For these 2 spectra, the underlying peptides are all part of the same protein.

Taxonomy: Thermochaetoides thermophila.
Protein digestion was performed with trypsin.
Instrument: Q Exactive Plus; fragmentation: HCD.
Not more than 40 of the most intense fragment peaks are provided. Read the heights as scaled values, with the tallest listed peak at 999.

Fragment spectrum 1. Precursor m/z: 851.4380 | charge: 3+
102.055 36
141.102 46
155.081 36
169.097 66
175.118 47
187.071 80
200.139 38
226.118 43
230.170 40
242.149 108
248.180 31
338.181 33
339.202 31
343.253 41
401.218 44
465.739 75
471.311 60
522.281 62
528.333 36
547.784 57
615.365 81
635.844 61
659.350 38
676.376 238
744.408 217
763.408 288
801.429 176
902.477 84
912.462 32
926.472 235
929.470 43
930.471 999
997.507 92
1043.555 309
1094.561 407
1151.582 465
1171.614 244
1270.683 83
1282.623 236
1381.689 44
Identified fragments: 175.12 -> y1 +R; 338.18 -> y2 +Y; 676.38 -> y5 +PLQ; 763.41 -> y6 +S; 926.47 -> y7 +Y; 997.51 -> y8 +A; 1094.56 -> y9 +P; 547.78 -> y9^2+; 1151.58 -> y10 +G; 1282.62 -> y11 +M; 1381.69 -> y12 +V; 343.25 -> b1 +(+229.16)-I; 471.31 -> b2 +Q; 528.33 -> b3 +G; 615.37 -> b4 +S; 744.41 -> b5 +E; 801.43 -> b6 +G; 930.47 -> b7 +E; 1043.56 -> b8 +I; 1171.61 -> b9 +Q; 1270.68 -> b10 +V; 659.35 -> y5-NH3; 912.46 -> b7-H2O; 902.48 -> a7; 141.10 -> PA-CO internal; 155.08 -> GP internal; 169.10 -> PA internal; 187.07 -> EG internal; 226.12 -> GPA internal; 242.15 -> IQ internal; 339.20 -> PLQ internal; 102.06 -> Imm-E; 230.17 -> intact tag
Interpretation: (+229.16)-IQGSEGEIQVMGPAYSPLQYR
Probability: 99%

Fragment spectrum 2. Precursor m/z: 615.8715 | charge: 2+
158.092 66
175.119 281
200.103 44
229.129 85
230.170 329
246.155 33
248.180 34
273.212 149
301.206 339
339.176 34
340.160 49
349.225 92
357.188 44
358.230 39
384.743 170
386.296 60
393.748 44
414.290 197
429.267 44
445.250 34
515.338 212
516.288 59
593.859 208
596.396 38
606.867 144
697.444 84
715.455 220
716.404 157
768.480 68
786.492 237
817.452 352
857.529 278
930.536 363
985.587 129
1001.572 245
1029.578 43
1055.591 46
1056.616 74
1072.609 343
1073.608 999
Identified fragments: 175.12 -> y1 +R; 246.16 -> y2 +A; 445.25 -> y4 +AQ; 516.29 -> y5 +A; 716.40 -> y7 +VT; 817.45 -> y8 +T; 930.54 -> y9 +L; 301.21 -> b1 +(+229.16)-A; 414.29 -> b2 +L; 515.34 -> b3 +T; 715.46 -> b5 +VT; 786.49 -> b6 +A; 857.53 -> b7 +A; 985.59 -> b8 +Q; 1056.62 -> b9 +A; 158.09 -> y1-NH3; 229.13 -> y2-NH3; 357.19 -> y3-NH3; 596.40 -> b4-H2O; 697.44 -> b5-H2O; 768.48 -> b6-H2O; 273.21 -> a1; 386.30 -> a2; 606.87 -> p-H2O^2+; 200.10 -> AQ internal; 230.17 -> intact tag
Interpretation: (+229.16)-ALTVTAAQAR
Probability: 99%

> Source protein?
D-xylose 1-dehydrogenase (NADP(+), D-xylono-1,5-lactone-forming) (CTHT_0008410, G0S017, Chaetomium thermophilum).

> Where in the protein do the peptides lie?
ALTVTAAQAR (112-121), IQGSEGEIQVMGPAYSPLQYR (278-298).

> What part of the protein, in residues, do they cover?
Of 391 residues, they cover 31 (8%).